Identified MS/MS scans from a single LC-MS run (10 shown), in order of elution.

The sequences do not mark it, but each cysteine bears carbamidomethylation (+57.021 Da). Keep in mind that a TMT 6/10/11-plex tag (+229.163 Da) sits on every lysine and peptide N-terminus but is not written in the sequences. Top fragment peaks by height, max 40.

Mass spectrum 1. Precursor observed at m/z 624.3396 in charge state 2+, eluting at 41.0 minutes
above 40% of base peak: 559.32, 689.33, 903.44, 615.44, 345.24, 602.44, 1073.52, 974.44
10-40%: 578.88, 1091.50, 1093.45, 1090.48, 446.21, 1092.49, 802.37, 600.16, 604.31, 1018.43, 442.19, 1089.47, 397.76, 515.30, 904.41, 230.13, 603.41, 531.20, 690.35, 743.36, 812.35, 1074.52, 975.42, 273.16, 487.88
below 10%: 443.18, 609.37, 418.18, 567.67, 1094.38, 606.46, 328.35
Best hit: DTLPSCAVR [near certain, 99%]
Modifications: only the fixed ones; Error: +8.3 ppm; Protein: N-acetylmuramoyl-L-alanine amidase (PGLYRP2, Q96PD5)
Ions assigned: 689.33 = y(6); 802.37 = y(7); 903.44 = y(8); 446.21 = b(2); 559.32 = b(3); 743.36 = b(5); 974.44 = b(7); 1073.52 = b(8); 328.35 = y(3)-NH3; 418.18 = a(2); 531.20 = a(3); 345.24 = y(3) or b(1); 615.44 = p-H2O++; 690.35 = y(6) isotope; 904.41 = y(8) isotope; 975.42 = b(7) isotope; 1074.52 = b(8) isotope

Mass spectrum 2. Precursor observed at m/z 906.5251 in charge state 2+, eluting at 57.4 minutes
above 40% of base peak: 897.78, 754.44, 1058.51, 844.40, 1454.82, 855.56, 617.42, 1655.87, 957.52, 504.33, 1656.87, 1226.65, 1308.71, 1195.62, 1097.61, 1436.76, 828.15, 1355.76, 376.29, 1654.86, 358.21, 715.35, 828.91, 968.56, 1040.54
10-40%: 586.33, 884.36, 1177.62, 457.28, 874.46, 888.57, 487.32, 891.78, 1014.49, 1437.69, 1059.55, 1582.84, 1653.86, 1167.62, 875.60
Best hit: QVEEELTHLQK [near certain, 99%]
Modifications: only the fixed ones; Error: +8.9 ppm; Protein: Isoform 2 of Tropomyosin alpha-4 chain (TPM4, P67936-2)
Ions assigned: 376.29 = y(1); 504.33 = y(2); 617.42 = y(3); 754.44 = y(4); 855.56 = y(5); 968.56 = y(6); 1097.61 = y(7); 1226.65 = y(8); 1355.76 = y(9); 1454.82 = y(10); 358.21 = b(1); 457.28 = b(2); 586.33 = b(3); 715.35 = b(4); 844.40 = b(5); 957.52 = b(6); 1058.51 = b(7); 1195.62 = b(8); 1308.71 = b(9); 1436.76 = b(10); 487.32 = y(2)-NH3; 1040.54 = b(7)-H2O; 1177.62 = b(8)-H2O; 1167.62 = a(8); 897.78 = p-H2O++; 1059.55 = b(7) isotope; 1437.69 = b(10) isotope

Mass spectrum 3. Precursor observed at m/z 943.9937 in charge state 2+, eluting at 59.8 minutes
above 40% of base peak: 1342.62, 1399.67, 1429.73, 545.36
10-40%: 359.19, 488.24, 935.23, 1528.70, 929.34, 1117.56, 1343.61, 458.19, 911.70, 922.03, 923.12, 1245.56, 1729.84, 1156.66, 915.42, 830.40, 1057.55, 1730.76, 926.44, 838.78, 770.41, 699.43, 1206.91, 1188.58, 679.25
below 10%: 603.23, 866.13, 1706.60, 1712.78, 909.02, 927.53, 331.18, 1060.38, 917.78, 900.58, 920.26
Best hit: EVSPGAGTEVQDALER [near certain, 99%]
Modifications: only the fixed ones; Error: +7.6 ppm; Protein: NAD(+) hydrolase SARM1 (SARM1, Q6SZW1)
Ions assigned: 488.24 = y(4); 603.23 = y(5); 830.40 = y(7); 1060.38 = y(9); 1117.56 = y(10); 1188.58 = y(11); 1245.56 = y(12); 1342.62 = y(13); 1429.73 = y(14); 1528.70 = y(15); 359.19 = b(1); 458.19 = b(2); 545.36 = b(3); 699.43 = b(5); 770.41 = b(6); 1057.55 = b(9); 1156.66 = b(10); 1399.67 = b(12); 1712.78 = b(15); 331.18 = a(1); 900.58 = a(8); 935.23 = p-H2O++; 1343.61 = y(13) isotope

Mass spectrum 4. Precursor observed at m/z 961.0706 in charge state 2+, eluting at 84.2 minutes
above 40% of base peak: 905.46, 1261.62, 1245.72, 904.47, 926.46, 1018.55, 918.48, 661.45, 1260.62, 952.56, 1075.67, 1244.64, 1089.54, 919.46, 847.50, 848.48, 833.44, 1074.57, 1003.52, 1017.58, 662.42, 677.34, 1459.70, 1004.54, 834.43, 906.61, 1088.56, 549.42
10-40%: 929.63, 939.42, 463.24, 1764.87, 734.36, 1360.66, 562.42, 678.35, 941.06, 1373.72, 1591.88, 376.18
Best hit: TFAQGLAVAGDVVSK [near certain, 99%]
Modifications: only the fixed ones; Error: +9.4 ppm; Protein: Glypican-4 (GPC4, O75487)
Ions assigned: 376.18 = y(1); 463.24 = y(2); 562.42 = y(3); 661.45 = y(4); 833.44 = y(6); 904.47 = y(7); 1003.52 = y(8); 1074.57 = y(9); 1244.64 = y(11); 549.42 = b(3); 677.34 = b(4); 734.36 = b(5); 847.50 = b(6); 918.48 = b(7); 1017.58 = b(8); 1088.56 = b(9); 1260.62 = b(11)

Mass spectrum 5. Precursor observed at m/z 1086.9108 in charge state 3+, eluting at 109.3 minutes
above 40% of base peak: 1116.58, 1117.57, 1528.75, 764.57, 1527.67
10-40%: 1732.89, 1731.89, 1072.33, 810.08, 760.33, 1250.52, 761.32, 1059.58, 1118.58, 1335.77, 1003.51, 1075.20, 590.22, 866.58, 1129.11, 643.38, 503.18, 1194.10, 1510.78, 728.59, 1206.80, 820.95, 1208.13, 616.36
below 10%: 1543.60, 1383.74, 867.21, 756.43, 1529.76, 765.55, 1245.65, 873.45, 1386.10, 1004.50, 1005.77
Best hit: SNLVGM[Oxidation]GVIPLEYLPGENADALGLTGQER [very likely, 90%]
Modifications: oxidation on M6; Error: +9.2 ppm; Protein: Cytoplasmic aconitate hydratase (ACO1, P21399)
Ions assigned: 590.22 = y(5); 760.33 = y(7); 873.45 = y(8); 1059.58 = y(10); 1527.67 = y(15); 764.57 = y(15)++; 820.95 = y(16)++; 1072.33 = y(20)++; 1206.80 = y(23)++; 643.38 = b(4); 1003.51 = b(8); 1116.58 = b(9); 728.59 = b(12)++; 810.08 = b(13)++; 1731.89 = b(14); 866.58 = b(14)++; 1194.10 = b(21)++; 1250.52 = b(22)++; 1386.10 = b(25)++; 1004.50 = b(8) isotope; 1117.57 = b(9) isotope; 1528.75 = y(15) isotope; 1732.89 = b(14) isotope

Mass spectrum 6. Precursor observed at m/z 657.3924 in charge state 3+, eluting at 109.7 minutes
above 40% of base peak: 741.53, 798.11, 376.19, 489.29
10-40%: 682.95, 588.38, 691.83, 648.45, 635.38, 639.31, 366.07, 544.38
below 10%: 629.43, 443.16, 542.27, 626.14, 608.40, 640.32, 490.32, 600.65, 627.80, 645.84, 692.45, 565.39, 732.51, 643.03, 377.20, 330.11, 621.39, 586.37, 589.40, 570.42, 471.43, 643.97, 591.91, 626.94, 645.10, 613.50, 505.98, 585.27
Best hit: YPYLMLGDSLVLK [very likely, 90%]
Modifications: only the fixed ones; Error: +9.6 ppm; Protein: Protein O-glucosyltransferase 3 (POGLUT3, Q7Z4H8)
Ions assigned: 376.19 = y(1); 489.29 = y(2); 588.38 = y(3); 691.83 = b(10)++; 798.11 = b(12)++; 570.42 = y(3)-H2O; 443.16 = y(6)-H2O++; 682.95 = b(10)-H2O++; 635.38 = b(9)++ or b(3)-H2O; 377.20 = y(1) isotope; 589.40 = y(3) isotope

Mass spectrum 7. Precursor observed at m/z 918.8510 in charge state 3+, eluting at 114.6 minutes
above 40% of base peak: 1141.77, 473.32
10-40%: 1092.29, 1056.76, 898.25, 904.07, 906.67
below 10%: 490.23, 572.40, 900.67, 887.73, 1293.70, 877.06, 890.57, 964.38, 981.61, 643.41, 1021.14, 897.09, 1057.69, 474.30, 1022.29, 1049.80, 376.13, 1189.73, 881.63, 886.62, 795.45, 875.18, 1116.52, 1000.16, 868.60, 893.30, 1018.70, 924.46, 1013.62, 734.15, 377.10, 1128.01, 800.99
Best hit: AYTASLGETAVAFDFGPLAAVPK [very likely, 90%]
Modifications: only the fixed ones; Error: +9.7 ppm; Protein: Nuclear pore complex protein Nup88 (NUP88, Q99567)
Ions assigned: 376.13 = y(1); 473.32 = y(2); 572.40 = y(3); 643.41 = y(4); 924.46 = y(7); 981.61 = y(8); 1293.70 = b(11); 887.73 = b(15)++; 964.38 = b(17)++; 1021.14 = b(18)++; 1056.76 = b(19)++; 1092.29 = b(20)++; 1141.77 = b(21)++; 906.67 = y(7)-H2O; 474.30 = y(2) isotope

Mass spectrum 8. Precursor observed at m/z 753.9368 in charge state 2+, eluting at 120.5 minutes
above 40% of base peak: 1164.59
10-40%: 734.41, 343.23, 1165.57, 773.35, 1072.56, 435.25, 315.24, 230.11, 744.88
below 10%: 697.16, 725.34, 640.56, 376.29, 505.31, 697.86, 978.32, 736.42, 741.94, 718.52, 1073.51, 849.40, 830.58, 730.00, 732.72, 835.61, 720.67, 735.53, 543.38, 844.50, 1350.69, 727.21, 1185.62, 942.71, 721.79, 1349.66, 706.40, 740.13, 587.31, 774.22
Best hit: IPFADALDLFR [near certain, 99%]
Modifications: only the fixed ones; Error: +9.6 ppm; Protein: DNA primase large subunit (PRIM2, P49643)
Ions assigned: 435.25 = y(3); 734.41 = y(6); 849.40 = y(7); 1164.59 = y(10); 343.23 = b(1); 587.31 = b(3); 773.35 = b(5); 844.50 = b(6); 1072.56 = b(8); 1185.62 = b(9); 315.24 = a(1); 744.88 = p-H2O++; 735.53 = y(6) isotope; 774.22 = b(5) isotope; 1073.51 = b(8) isotope; 1165.57 = y(10) isotope

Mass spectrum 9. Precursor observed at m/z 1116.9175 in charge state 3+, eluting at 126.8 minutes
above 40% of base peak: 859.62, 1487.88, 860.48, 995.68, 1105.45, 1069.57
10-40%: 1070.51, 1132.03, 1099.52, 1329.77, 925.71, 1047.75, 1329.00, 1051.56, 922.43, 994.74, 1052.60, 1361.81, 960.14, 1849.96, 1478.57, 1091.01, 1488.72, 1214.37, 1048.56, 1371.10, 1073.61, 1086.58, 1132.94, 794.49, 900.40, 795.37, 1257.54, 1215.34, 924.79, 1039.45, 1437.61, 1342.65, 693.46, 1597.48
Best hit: SENQVLGQYIENLMSASSVFQTTDTK [very likely, 90%]
Modifications: only the fixed ones; Error: +10.3 ppm; Protein: Short coiled-coil protein (SCOC, Q9UIL1)
Ions assigned: 693.46 = y(4); 794.49 = y(5); 922.43 = y(6); 1069.57 = y(7); 1342.65 = y(10); 994.74 = y(16)++; 900.40 = b(6); 1361.81 = b(10); 859.62 = b(13)++; 924.79 = b(14)++; 1047.75 = b(17)++; 1091.01 = b(18)++; 1214.37 = b(20)++; 1329.00 = b(22)++; 1070.51 = y(7) isotope

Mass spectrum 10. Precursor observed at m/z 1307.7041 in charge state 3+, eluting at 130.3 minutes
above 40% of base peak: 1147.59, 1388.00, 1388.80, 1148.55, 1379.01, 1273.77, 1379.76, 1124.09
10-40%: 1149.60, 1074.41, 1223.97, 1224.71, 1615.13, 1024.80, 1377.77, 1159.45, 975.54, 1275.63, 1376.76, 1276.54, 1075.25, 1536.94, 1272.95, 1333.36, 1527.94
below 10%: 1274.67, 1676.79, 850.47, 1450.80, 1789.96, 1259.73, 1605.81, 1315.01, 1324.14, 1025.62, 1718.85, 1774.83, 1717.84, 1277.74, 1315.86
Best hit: LIHEQDLEWLQQADVVVAEVTQPSLGVGYELGR [very likely, 90%]
Modifications: only the fixed ones; Error: +9.7 ppm; Protein: 5-hydroxymethyl-dUMP N-hydrolase (DNPH1, O43598)
Ions assigned: 1147.59 = y(11); 1275.63 = y(12); 1376.76 = y(13); 1774.83 = y(17); 1789.96 = y(32)++; 1024.80 = b(15)++; 1074.41 = b(16)++; 1124.09 = b(17)++; 1159.45 = b(18)++; 1223.97 = b(19)++; 1272.95 = b(20)++; 1324.14 = b(21)++; 1388.00 = b(22)++; 850.47 = y(8) or b(5); 1148.55 = y(11) isotope; 1276.54 = y(12) isotope

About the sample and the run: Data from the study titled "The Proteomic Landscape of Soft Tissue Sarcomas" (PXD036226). The sample was prepared from Homo sapiens. Proteomic profiling of formalin-fixed paraffin-embedded tumour specimens from 321 soft tissue sarcoma patients across 11 histological subtypes, to find molecular subgroups and prognostic signatures. Samples were multiplexed with TMT 11-plex alongside a pooled reference channel and fractionated, so each run holds a mix of patients. FFPE deparaffinisation, heat lysis, FASP trypsin digestion, TMT 11-plex labelling with pooled reference (131C), high-pH reversed-phase fractionation into 10 fractions, nanoLC on C18 50 cm, Orbitrap Fusion Lumos SPS-MS3. Sample conditions: material: formalin-fixed paraffin-embedded tumour tissue; clinical group: soft tissue sarcoma; mixed: 10 sarcoma patient samples plus pooled reference; fraction: high-pH fraction 05. The digesting enzyme was trypsin. The instrument was Orbitrap Fusion Lumos, and the fragmentation method was CID. The fragment scans are low resolution (about ±0.5 m/z).